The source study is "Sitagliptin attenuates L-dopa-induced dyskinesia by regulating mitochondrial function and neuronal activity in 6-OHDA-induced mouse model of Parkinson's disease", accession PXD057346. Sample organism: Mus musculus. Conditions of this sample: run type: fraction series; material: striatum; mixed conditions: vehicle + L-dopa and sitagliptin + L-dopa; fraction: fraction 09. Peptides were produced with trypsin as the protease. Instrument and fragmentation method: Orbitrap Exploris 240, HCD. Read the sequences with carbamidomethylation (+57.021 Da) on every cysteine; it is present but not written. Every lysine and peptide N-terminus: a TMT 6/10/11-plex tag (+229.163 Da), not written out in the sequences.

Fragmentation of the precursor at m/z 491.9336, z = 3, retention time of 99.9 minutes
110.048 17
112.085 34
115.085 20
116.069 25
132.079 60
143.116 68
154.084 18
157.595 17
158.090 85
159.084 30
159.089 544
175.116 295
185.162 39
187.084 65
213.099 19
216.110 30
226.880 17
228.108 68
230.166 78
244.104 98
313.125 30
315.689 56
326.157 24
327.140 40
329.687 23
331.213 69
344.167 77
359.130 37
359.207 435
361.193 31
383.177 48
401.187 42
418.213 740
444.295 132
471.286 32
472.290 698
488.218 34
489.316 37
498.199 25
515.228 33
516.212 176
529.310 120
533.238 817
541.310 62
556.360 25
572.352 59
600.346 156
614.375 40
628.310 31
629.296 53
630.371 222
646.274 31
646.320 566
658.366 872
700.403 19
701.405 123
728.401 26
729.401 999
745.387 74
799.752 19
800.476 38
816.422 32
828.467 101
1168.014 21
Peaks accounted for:
- 175.12: y1
- 361.19: y2
- 418.21: y3
- 533.24: y4
- 646.32: y5
- 745.39: y6
- 816.42: y7
- 359.21: b1
- 472.29: b2
- 658.37: b3
- 729.40: b4
- 828.47: b5
- 158.09: y1-NH3
- 344.17: y2-NH3
- 401.19: y3-NH3
- 515.23: y4-H2O
- 516.21: y4-NH3
- 629.30: y5-NH3
- 331.21: a1
- 444.30: a2
- 630.37: a3
- 701.41: a4
- 800.48: a5
- 216.11: int GW-CO
- 244.10: int GW
- 359.13: int N[Deamidated]GW
- 112.09: imm(R-NH3)
- 159.09: imm(W)
- 230.17: cleaved tag
Candidates:
* ELWAVLN[Deamidated]GWR (prob. 99%)
Molecular formula: C67[13C]4H105N16[15N]O17
Precursor error: -12.8 ppm
Matched intensity: 84%
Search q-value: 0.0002
Protein: Sorcin (Sri, Q6P069)